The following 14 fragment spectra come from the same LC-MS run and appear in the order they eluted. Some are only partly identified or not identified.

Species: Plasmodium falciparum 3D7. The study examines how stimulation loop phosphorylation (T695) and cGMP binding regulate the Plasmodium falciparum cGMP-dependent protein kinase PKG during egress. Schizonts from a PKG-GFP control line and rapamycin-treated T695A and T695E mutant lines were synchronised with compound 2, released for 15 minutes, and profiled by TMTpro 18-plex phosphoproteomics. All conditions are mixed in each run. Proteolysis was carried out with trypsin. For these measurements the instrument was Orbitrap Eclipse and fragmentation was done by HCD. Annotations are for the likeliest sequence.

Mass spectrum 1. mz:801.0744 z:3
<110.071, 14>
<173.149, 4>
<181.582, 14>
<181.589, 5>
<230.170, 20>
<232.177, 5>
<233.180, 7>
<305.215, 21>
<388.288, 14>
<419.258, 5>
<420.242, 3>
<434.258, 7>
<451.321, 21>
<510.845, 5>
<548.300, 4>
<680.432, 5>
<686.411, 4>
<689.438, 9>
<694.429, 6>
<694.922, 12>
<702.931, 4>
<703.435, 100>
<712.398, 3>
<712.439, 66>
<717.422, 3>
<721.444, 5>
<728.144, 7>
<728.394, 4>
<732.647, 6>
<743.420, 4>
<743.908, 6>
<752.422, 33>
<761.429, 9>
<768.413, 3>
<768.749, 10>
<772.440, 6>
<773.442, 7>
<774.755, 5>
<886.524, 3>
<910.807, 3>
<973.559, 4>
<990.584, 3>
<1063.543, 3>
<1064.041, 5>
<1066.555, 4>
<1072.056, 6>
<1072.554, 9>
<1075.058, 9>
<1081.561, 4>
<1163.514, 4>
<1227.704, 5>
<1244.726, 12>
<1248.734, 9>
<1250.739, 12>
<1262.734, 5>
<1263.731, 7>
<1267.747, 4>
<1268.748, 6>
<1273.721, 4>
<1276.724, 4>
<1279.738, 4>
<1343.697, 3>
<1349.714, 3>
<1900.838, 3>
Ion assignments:
  305.22 whole tag
  451.32 y1
  434.26 b1
  1163.51 b7
  548.30 b2
  768.41 prec-98^3+
Top hit: [TMTpro]-ENQNEEDSS[Phospho]TK[TMTpro]K[TMTpro]
Posterior probability: 0.40
Alternative assignments: [TMTpro]-ENQNEEDS[Phospho]STK[TMTpro]K[TMTpro] (0.35); [TMTpro]-ENQNEEDSST[Phospho]K[TMTpro]K[TMTpro] (0.15)
The fragments leave the site open.
Protein match: Uncharacterized protein (PF3D7_1134300, Q8II21)

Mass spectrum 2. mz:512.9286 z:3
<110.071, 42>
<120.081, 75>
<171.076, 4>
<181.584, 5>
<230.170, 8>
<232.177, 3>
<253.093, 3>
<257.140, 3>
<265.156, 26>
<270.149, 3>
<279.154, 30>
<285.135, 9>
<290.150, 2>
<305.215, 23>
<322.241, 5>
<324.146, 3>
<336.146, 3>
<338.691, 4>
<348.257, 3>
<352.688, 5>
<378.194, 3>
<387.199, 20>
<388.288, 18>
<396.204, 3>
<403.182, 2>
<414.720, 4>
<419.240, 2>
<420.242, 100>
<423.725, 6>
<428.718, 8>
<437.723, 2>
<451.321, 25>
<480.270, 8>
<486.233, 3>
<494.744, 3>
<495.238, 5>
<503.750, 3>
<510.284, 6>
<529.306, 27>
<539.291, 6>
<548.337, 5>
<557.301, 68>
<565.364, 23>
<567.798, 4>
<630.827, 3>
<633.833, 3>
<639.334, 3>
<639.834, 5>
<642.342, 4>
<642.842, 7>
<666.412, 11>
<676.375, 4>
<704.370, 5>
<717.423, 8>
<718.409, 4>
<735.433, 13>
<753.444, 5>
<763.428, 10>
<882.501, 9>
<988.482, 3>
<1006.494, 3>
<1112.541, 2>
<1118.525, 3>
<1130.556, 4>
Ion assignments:
  420.24 b1
  120.08 imm. F
  557.30 b2
  110.07 imm. H
  279.15 b2^2+
  529.31 a2
  451.32 y1
  305.22 whole tag
  565.36 y2
  387.20 b4-98^2+
  735.43 y4-98
  666.41 y3
  285.14 internal HF
  882.50 y5-98
  480.27 prec-98^3+
  539.29 b2-18
  510.28 y6-98^2+
  548.34 y2-17
  352.69 b3^2+
  704.37 b3
  676.38 a3
  988.48 b6-98
  494.74 b6-98^2+
  257.14 internal HF-28
  270.15 b2-18^2+
  437.72 b5-98^2+
Top hit: [TMTpro]-DHFS[Phospho]TNK[TMTpro]
Posterior probability: 0.98
PTMs: a TMTpro tag on the N-terminus, phosphorylation on S4 and a TMTpro tag on K7 | Theoretical neutral mass: 1535.7631 Da | Protein match: PH domain-containing protein (PF3D7_1019600, Q8IJK6)

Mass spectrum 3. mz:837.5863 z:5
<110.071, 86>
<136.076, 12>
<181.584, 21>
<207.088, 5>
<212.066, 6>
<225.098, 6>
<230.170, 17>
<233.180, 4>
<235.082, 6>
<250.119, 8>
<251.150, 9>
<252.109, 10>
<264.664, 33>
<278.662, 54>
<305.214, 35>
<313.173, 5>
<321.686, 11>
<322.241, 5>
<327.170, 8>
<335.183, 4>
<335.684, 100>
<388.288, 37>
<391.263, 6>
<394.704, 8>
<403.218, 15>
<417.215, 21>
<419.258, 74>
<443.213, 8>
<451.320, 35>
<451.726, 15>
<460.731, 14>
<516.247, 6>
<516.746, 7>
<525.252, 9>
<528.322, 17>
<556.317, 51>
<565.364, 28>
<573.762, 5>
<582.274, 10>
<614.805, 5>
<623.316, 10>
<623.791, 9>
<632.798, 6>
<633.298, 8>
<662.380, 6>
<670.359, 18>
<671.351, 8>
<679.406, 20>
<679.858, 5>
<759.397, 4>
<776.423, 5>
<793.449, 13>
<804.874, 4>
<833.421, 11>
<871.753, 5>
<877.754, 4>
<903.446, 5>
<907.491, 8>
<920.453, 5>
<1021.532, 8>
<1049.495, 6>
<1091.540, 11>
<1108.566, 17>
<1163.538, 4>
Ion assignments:
  335.68 b3^2+
  110.07 imm. H
  419.26 b1
  278.66 b2^2+
  556.32 b2
  305.21 whole tag
  451.32 y1
  565.36 y2
  417.22 b4^2+
  679.41 y3
  670.36 b3
  528.32 a2
  1108.57 y7
  451.73 b5-18^2+
  460.73 b5^2+
  793.45 y4
  136.08 imm. Y
  1091.54 y7-17
  833.42 b4
  623.32 y8^2+
  582.27 b7^2+
  252.11 internal HN
  623.79 b8-18^2+
  525.25 b6^2+
  251.15 internal IH
  327.17 b3-17^2+
  1021.53 y6
  907.49 y5
  633.30 b8^2+ isotope
  671.35 y9-17^2+
  516.75 b6-18^2+ isotope
  225.10 internal HS
  1049.50 b6
  516.25 b6-18^2+
  391.26 a1
  662.38 y3-17
  632.80 b8^2+
  614.81 y8-17^2+
  679.86 y9^2+
  920.45 b5
  207.09 internal HS-18
  573.76 b7-17^2+
  776.42 y4-17
  1163.54 b7
Top hit: [TMTpro]-NHNYSENTLNDHK[TMTpro]S[Phospho]NSS[Phospho]DIHSNNNNNK[TMTpro]
Posterior probability: 0.25
Alternative assignments: [TMTpro]-NHNYSENTLNDHK[TMTpro]S[Phospho]NS[Phospho]SDIHSNNNNNK[TMTpro] (0.25); [TMTpro]-NHNYSENTLNDHK[TMTpro]SNS[Phospho]S[Phospho]DIHSNNNNNK[TMTpro] (0.20); [TMTpro]-NHNYSENT[Phospho]LNDHK[TMTpro]S[Phospho]NSSDIHSNNNNNK[TMTpro] (0.10)
The fragments leave the site open.

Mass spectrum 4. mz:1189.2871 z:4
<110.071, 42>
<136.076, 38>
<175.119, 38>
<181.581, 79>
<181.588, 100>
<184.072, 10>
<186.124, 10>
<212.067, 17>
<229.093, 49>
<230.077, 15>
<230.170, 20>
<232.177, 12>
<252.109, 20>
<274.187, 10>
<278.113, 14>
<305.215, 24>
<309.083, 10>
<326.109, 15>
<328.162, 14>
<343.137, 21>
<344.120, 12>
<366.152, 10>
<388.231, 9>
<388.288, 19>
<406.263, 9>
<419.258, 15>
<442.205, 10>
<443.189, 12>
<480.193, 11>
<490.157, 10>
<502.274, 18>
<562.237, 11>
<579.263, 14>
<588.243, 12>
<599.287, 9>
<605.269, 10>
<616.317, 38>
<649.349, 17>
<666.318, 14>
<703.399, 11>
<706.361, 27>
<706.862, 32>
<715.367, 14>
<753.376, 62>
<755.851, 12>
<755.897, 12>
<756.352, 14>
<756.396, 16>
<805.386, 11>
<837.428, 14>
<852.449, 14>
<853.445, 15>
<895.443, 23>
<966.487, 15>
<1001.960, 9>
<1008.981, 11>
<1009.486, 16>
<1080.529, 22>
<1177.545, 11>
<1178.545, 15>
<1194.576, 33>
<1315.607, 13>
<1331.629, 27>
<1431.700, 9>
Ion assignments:
  753.38 y6
  110.07 imm. H
  175.12 y1
  136.08 imm. Y
  616.32 y5
  1194.58 y10
  706.86 b7-98^2+ isotope
  1331.63 y11
  706.36 b7-98^2+
  305.22 whole tag
  1080.53 y9
  343.14 internal NNN
  502.27 y4
  756.40 b8-98^2+ isotope
  1009.49 b12-98^2+ isotope
  966.49 y8
  1178.55 y10-17 isotope
  666.32 y11^2+
  852.45 y7
  328.16 internal NNV
  837.43 b9-98^2+
  755.90 b8-98^2+
  344.12 internal DNN
  443.19 internal DNNV
  1177.55 y10-17
  1008.98 b12-98^2+
  480.19 internal HNNN
  366.15 internal HNN
  442.21 internal NNNV
  274.19 y2
  406.26 b1
  388.23 y3
  599.29 y5-17
Top hit: [TMTpro]-TK[TMTpro]C[Carbamidomethyl]S[Phospho]NDDVYDNNVYNNNVYDNNVHNNNVHNNNVR
Posterior probability: 0.85
PTMs: a TMTpro tag on the N-terminus, a TMTpro tag on K2, carbamidomethylation on C3 and phosphorylation on S4 | Theoretical neutral mass: 4753.1247 Da | Protein match: DNA mismatch repair protein (PF3D7_0505500, Q8I447)

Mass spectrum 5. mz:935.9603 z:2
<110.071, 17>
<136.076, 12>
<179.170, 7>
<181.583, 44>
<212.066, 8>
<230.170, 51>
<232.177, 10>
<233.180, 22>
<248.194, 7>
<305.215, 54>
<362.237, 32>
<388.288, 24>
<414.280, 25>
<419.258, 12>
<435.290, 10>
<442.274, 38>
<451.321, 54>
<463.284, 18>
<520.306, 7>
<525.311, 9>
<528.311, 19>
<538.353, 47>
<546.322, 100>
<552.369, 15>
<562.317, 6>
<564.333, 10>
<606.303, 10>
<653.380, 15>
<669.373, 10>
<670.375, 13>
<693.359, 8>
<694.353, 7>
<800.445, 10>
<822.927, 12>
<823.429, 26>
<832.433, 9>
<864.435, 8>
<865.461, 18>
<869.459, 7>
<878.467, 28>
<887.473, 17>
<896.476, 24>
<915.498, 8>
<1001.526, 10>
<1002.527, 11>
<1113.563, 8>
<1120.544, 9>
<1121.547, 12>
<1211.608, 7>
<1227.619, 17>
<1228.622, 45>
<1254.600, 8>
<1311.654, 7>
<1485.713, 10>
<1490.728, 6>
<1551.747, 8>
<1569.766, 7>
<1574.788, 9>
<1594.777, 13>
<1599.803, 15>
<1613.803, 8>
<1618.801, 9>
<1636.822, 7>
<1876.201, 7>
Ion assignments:
  546.32 b3-98
  305.22 whole tag
  451.32 y1
  538.35 y2
  362.24 b1
  896.48 y5-18
  463.28 b2
  1227.62 y8
  653.38 y3
  1002.53 y6 isotope
  800.45 y4
  435.29 a2
  1001.53 y6
Top hit: [TMTpro]-GTT[Phospho]PESNFDSK[TMTpro]
Posterior probability: 0.98
PTMs: a TMTpro tag on the N-terminus, phosphorylation on T3 and a TMTpro tag on K11 | Theoretical neutral mass: 1869.9007 Da | Protein match: Early transcribed membrane protein 10.2 (PF3D7_1033200, Q8IJ76)

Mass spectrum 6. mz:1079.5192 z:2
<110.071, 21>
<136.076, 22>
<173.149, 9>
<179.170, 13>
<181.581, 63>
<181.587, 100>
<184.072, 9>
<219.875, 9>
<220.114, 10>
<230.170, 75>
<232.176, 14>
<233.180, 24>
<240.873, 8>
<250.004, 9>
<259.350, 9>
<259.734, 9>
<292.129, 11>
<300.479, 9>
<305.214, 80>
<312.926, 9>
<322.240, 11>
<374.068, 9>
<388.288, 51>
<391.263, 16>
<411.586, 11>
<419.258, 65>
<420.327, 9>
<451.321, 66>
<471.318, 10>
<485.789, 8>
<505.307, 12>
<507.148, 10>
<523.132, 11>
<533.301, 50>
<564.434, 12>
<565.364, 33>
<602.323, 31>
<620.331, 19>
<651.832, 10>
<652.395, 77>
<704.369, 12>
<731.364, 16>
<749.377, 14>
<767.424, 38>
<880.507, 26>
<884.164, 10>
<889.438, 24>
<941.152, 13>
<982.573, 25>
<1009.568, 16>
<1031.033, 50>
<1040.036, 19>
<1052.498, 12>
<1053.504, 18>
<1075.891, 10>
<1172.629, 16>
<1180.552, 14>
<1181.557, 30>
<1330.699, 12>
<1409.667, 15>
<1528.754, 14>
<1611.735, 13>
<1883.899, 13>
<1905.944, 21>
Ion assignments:
  305.21 whole tag
  652.40 y3
  451.32 y1
  419.26 b1
  533.30 b2
  767.42 y4
  565.36 y2
  602.32 b3-18
  880.51 y5
  889.44 b6-98
  136.08 imm. Y
  620.33 b3
  391.26 a1
  731.36 b4-18
  1409.67 y9
  1180.55 b8-98
  749.38 b4
  505.31 a2
  1052.50 b7-98
Top hit: [TMTpro]-NNSEGT[Phospho]YQLDSNK[TMTpro]
Posterior probability: 0.99
PTMs: a TMTpro tag on the N-terminus, phosphorylation on T6 and a TMTpro tag on K13 | Theoretical neutral mass: 2157.0236 Da | Protein match: PUB domain-containing protein, putative (PF3D7_0813500, Q8IAX1)

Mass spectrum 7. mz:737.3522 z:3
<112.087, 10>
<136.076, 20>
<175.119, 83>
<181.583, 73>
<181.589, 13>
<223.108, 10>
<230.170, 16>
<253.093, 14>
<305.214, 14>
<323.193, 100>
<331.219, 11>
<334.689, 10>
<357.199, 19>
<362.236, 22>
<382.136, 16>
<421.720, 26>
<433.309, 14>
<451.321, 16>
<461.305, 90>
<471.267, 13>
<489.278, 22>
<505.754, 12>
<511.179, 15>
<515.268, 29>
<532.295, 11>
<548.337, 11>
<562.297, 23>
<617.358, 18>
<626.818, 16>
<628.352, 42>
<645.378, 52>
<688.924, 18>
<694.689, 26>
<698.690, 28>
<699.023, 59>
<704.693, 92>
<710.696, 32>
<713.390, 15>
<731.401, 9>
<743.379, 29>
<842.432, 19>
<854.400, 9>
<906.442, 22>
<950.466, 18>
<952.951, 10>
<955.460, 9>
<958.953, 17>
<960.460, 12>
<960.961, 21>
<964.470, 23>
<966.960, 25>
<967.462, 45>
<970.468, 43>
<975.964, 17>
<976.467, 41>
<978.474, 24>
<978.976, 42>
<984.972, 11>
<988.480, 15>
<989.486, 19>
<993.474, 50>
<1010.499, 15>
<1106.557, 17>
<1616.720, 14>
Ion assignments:
  323.19 y5^2+
  704.69 prec-98^3+
  461.31 b2
  175.12 y1
  645.38 y5
  993.47 y8-17
  628.35 y5-17
  743.38 y6-17
  515.27 y4-17
  562.30 y9^2+
  906.44 y7-17
  362.24 b1
  136.08 imm. Y
  989.49 b7-98
  617.36 b4-98
  1106.56 y9-17
  626.82 y10^2+
  1010.50 y8
  433.31 a2
  305.21 whole tag
  471.27 internal LSNR
  505.75 y8^2+
  548.34 b3
  331.22 y2
  532.30 y4
  112.09 imm. R-17
  731.40 b5-98
Top hit: [TMTpro]-GVSS[Phospho]NEELSYDLSNRR
Posterior probability: 0.98
PTMs: a TMTpro tag on the N-terminus and phosphorylation on S4 | Theoretical neutral mass: 2209.0337 Da | Protein match: Uncharacterized protein (PF3D7_0606000, C6KSQ8)

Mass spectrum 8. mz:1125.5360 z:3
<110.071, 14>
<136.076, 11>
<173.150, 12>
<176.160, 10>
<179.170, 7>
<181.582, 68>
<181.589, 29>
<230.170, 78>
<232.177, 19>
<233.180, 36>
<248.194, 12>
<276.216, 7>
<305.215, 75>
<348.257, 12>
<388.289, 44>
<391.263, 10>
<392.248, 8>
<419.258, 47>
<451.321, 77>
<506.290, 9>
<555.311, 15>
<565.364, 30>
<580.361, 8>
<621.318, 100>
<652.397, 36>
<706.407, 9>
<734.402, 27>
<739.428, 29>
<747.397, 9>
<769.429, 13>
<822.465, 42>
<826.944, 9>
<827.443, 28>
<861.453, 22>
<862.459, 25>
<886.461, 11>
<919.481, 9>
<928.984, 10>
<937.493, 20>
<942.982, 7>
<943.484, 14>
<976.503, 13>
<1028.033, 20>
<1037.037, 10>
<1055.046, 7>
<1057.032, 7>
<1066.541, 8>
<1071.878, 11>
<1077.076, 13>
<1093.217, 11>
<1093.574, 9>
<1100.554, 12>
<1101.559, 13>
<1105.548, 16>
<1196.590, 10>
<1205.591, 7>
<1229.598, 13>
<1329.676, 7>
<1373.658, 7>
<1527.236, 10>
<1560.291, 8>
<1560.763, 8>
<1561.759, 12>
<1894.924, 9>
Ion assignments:
  621.32 b3
  451.32 y1
  305.22 whole tag
  419.26 b1
  822.47 y5-64
  652.40 y3
  565.36 y2
  739.43 y4
  734.40 b4
  862.46 b5
  861.45 b10-98^2+
  937.49 y6-64
  1105.55 b7
  943.48 b11-98^2+ isotope
  1229.60 y8-64
  1101.56 y7-64 isotope
  769.43 b8^2+
  976.50 b6
  1100.55 y7-64
  136.08 imm. Y
  886.46 y5
  391.26 a1
  706.41 a4
  506.29 b2
  826.94 b9^2+
  1057.03 b13-98^2+
  942.98 b11-98^2+
Top hit: [TMTpro]-NSDIQNEK[TMTpro]DS[Phospho]YVEYDM[Oxidation]SSNK[TMTpro]
Posterior probability: 0.99
PTMs: a TMTpro tag on the N-terminus, a TMTpro tag on K8, phosphorylation on S10, oxidation on M16 and a TMTpro tag on K20 | Theoretical neutral mass: 3373.5843 Da | Protein match: Sentrin-specific protease 1 (PF3D7_1233900, Q8I583)

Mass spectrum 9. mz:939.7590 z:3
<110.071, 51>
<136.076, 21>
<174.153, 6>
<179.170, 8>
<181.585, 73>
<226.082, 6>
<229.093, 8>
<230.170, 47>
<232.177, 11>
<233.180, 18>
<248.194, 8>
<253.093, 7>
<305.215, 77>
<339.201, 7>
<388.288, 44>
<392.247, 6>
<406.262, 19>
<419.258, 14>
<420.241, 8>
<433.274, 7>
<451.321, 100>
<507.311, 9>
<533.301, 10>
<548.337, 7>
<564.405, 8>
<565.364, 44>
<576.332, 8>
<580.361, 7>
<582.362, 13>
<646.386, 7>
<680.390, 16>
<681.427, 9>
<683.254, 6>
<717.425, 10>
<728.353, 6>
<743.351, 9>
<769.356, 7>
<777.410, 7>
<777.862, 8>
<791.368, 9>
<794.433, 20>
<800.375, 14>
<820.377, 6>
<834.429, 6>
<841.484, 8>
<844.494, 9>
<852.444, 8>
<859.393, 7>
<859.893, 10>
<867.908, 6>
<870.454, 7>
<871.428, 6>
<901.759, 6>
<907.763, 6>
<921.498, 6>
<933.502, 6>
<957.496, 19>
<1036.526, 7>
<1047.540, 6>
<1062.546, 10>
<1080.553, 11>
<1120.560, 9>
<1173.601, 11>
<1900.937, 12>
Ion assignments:
  451.32 y1
  305.22 whole tag
  110.07 imm. H
  136.08 imm. Y
  419.26 b1
  582.36 y2
  1173.60 y7-64
  717.43 b4
  533.30 b2
  844.49 y4
  681.43 y3
  646.39 b3
  933.50 b6
  1047.54 b7
Top hit: [TMTpro]-NNIATDNS[Phospho]NDHMDM[Oxidation]YVMK[TMTpro]
Posterior probability: 0.55
Alternative assignments: [TMTpro]-NNIATDNS[Phospho]NDHM[Oxidation]DMYVMK[TMTpro] (0.40)
The fragments leave the site open.
Protein match: GTPase-activating protein, putative (PF3D7_0907200, Q8I379)

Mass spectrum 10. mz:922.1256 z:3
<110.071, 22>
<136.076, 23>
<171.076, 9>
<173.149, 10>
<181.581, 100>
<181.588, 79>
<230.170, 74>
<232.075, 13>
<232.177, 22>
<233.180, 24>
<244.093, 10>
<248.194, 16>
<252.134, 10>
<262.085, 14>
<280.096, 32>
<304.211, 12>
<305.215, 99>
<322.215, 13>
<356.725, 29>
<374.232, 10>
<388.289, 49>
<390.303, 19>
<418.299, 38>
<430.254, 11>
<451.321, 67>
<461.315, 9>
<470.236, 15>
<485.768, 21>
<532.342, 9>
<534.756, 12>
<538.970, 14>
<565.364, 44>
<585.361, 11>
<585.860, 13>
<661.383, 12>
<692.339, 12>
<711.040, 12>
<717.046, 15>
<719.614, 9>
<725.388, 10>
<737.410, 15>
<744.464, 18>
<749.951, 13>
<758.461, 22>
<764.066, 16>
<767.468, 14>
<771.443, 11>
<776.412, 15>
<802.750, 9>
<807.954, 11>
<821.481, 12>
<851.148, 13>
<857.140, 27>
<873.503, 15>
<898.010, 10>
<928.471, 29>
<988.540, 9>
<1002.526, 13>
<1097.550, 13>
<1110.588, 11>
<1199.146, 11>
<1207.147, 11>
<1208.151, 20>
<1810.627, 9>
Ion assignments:
  305.22 whole tag
  451.32 y1
  565.36 y2
  418.30 b1
  390.30 a1
  776.41 b4
  737.41 y4
  585.86 y5^2+ isotope
  661.38 b3
  585.36 y5^2+
  771.44 y9^2+
  532.34 b2
Top hit: [TMTpro]-INEDS[Phospho]T[Phospho]VGVTDK[TMTpro]GDNK[TMTpro]
Posterior probability: 0.95
PTMs: a TMTpro tag on the N-terminus, phosphorylation on S5, phosphorylation on T6, a TMTpro tag on K12 and a TMTpro tag on K16 | Theoretical neutral mass: 2763.3551 Da | Protein match: SNF2 helicase, putative (PF3D7_0624600, C6KT82)

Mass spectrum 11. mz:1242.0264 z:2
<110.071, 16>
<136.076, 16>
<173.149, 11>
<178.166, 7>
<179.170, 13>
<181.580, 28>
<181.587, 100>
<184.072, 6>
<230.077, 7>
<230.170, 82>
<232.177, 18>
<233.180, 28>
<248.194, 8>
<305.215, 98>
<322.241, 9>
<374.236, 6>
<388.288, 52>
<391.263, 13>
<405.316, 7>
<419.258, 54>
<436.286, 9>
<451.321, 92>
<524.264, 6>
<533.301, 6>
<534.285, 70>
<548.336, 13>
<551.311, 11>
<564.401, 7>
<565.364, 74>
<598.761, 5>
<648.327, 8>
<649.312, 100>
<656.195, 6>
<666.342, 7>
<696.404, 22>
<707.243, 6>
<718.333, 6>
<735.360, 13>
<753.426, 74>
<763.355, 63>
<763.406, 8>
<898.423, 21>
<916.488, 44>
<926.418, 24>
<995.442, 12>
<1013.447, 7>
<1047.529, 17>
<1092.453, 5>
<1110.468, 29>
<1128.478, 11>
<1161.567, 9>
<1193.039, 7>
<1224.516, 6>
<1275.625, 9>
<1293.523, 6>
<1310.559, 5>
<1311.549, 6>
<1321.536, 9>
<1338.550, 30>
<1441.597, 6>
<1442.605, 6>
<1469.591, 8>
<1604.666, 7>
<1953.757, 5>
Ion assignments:
  649.31 b3
  305.22 whole tag
  451.32 y1
  565.36 y2
  753.43 y4
  534.29 b2
  763.36 b4
  419.26 b1
  916.49 y5
  1338.55 b9-98
  1110.47 b7-98
  926.42 b5
  696.40 y3
  898.42 a5
  1047.53 y6
  136.08 imm. Y
  548.34 y2-17
  391.26 a1
  735.36 a4
  995.44 b6-98
  1161.57 y7
  1275.63 y8
  1469.59 b10-98
  1193.04 prec-98^2+
  230.08 internal DN
  1224.52 b8-98
Top hit: [TMTpro]-NDDNYS[Phospho]DNNMYGMNK[TMTpro]
Posterior probability: 0.99
PTMs: a TMTpro tag on the N-terminus, phosphorylation on S6 and a TMTpro tag on K15 | Theoretical neutral mass: 2482.0427 Da | Protein match: Potassium channel domain-containing protein (PF3D7_1436100, Q8ILA3)

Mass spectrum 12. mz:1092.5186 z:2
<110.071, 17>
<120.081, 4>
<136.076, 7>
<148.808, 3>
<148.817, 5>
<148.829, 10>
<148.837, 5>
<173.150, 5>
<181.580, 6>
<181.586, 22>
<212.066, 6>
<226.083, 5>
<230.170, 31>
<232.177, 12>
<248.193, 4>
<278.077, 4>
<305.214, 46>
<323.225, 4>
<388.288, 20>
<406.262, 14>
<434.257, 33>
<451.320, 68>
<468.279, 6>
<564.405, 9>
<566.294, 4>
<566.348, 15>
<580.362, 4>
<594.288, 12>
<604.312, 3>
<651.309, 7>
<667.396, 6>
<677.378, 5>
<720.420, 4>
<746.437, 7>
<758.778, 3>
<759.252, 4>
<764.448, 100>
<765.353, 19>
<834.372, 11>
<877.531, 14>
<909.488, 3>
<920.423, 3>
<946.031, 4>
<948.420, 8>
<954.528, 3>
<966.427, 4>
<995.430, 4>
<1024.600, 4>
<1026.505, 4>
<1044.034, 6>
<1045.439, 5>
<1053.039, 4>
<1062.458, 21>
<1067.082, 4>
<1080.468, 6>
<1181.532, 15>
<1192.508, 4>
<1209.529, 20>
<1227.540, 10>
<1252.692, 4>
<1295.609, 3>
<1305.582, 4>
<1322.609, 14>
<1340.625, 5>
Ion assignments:
  764.45 y4
  451.32 y1
  305.21 whole tag
  434.26 b1
  1062.46 b7-98
  1209.53 b8-98
  765.35 b4
  566.35 y2
  406.26 a1
  877.53 y5
  1322.61 b9-98
  594.29 b2
  834.37 b5-98
  948.42 b6-98
  746.44 y4-18
  651.31 b3
  667.40 y3
  120.08 imm. F
  566.29 a2
  1252.69 y8
  1024.60 y6
Top hit: [TMTpro]-EC[Carbamidomethyl]GNS[Phospho]NNFLPTDK[TMTpro]
Posterior probability: 0.99
PTMs: a TMTpro tag on the N-terminus, carbamidomethylation on C2, phosphorylation on S5 and a TMTpro tag on K13 | Theoretical neutral mass: 2183.0215 Da | Protein match: RNA-binding protein, putative (PF3D7_1139100, Q8IHX4)

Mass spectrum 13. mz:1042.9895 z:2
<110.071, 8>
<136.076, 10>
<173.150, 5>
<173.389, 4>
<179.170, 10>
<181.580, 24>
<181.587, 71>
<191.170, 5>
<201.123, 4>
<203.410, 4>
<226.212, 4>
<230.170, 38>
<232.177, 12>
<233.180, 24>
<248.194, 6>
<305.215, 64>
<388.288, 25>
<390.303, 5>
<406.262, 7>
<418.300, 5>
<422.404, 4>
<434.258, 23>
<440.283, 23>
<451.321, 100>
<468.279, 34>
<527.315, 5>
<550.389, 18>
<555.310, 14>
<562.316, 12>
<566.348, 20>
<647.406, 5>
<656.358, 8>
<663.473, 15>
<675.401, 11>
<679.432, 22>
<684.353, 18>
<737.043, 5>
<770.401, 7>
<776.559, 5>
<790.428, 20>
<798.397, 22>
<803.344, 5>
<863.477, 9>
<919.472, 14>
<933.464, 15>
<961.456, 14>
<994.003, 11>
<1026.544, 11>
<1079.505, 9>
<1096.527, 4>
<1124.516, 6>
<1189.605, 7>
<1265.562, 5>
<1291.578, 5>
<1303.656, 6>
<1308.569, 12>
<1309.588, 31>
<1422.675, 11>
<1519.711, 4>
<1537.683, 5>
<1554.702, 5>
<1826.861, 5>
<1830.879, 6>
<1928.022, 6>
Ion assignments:
  451.32 y1
  305.22 whole tag
  468.28 b1
  440.28 a1
  798.40 b4
  679.43 y3
  566.35 y2
  684.35 b3
  933.46 a5
  555.31 b2
  961.46 b5
  1308.57 b8-98
  994.00 prec-98^2+
  1026.54 y6-98
  136.08 imm. Y
  863.48 y5-98
  656.36 a3
  1189.61 y7-98
  770.40 a4
  1303.66 y8-98
  1124.52 b6
  527.32 a2
  1096.53 a6
Top hit: [TMTpro]-YSENYYS[Phospho]DIDK[TMTpro]
Posterior probability: 0.99
PTMs: a TMTpro tag on the N-terminus, phosphorylation on S7 and a TMTpro tag on K11 | Theoretical neutral mass: 2083.9637 Da | Protein match: Chorein N-terminal domain-containing protein (PF3D7_0522400, C0H4F8)

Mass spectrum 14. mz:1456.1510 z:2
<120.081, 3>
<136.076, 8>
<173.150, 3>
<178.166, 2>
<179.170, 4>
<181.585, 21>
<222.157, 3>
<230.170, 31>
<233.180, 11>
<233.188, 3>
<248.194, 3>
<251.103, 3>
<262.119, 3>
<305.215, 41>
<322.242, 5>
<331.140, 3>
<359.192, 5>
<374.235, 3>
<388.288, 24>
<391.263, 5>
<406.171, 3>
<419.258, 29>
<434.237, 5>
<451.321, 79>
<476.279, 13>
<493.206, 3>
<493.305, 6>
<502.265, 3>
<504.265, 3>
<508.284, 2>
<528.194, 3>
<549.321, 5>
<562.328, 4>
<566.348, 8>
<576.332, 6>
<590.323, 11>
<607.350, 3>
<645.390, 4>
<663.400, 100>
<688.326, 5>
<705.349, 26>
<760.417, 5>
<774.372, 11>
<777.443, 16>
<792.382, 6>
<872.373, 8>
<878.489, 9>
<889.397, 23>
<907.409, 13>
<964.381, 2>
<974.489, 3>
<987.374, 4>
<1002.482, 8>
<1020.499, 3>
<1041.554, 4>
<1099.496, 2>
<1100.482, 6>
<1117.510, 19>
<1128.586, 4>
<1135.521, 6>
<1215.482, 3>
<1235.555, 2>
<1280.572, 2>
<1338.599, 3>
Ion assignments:
  663.40 y3
  451.32 y1
  305.22 whole tag
  419.26 b1
  705.35 b4
  889.40 b6-18
  1117.51 b8-18
  777.44 y4
  907.41 b6
  476.28 b2
  774.37 b5-18
  590.32 b3
  878.49 y5
  136.08 imm. Y
  566.35 y2
  1002.48 b7-18
  792.38 b5
  1135.52 b8
  391.26 a1
  549.32 y2-17
  688.33 b4-17
  760.42 y4-17
  1041.55 y6
  1128.59 y7
  645.39 y3-18
  562.33 a3
  262.12 internal NF
  1020.50 b7
  251.10 internal SY
  120.08 imm. F
  1280.57 b9-18
Top hit: [TMTpro]-NGNDSDIDYGS[Phospho]NFSYTNPDK[TMTpro]
Posterior probability: 0.55
Alternative assignments: [TMTpro]-NGNDS[Phospho]DIDYGSNFSYTNPDK[TMTpro] (0.35); [TMTpro]-NGNDSDIDY[Phospho]GSNFSYTNPDK[TMTpro] (0.05)
The fragments leave the site open.
Protein match: Oocyst rupture protein 1, putative (PF3D7_1146600, Q8IHQ2)